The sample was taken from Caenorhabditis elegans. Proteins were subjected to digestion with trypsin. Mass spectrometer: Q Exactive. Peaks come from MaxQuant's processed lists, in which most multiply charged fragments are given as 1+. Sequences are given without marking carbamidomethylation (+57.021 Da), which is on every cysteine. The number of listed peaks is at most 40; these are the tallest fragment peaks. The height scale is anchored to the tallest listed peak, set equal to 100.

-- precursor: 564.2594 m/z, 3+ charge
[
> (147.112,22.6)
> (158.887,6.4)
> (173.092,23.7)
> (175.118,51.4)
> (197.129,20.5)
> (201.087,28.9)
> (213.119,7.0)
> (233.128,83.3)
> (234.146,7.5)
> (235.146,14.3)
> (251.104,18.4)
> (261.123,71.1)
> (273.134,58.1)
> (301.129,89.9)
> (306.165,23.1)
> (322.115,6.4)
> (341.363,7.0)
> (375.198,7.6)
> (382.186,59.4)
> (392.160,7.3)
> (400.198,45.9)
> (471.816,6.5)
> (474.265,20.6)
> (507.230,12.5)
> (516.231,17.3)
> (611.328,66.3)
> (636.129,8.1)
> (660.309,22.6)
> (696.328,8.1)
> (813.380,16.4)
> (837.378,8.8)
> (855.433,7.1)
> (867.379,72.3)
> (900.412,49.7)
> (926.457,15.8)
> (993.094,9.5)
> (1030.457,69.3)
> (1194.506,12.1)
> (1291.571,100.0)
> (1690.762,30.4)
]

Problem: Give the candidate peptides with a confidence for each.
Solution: HYVPYMSSDHVAER
How sure: very high
Alternatives: none found

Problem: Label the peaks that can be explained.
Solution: [(173.092, "int(AE-CO)"), (175.118, "y1"), (197.129, "int(VP)"), (201.087, "int(AE)"), (233.128, "int(PY-CO)"), (261.123, "int(PY)"), (273.134, "a2"), (301.129, "b2"), (306.165, "y5++"), (375.198, "y3"), (382.186, "b3-H2O"), (392.160, "int(PYM)"), (400.198, "b3"), (474.265, "y4"), (507.230, "y9-H2O++"), (516.231, "y9++"), (611.328, "y5"), (660.309, "b5"), (813.380, "y7"), (900.412, "y8"), (1194.506, "y10"), (1291.571, "y11"), (1690.762, "precursor")]

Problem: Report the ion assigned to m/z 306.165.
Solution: m/z 306.165 is identified as y5++, representing the last 5 residues (HVAER), charge 2+.

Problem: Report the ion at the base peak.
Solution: It is y11 at m/z 1291.571: the last 11 residues (PYMSSDHVAER), charge 1+.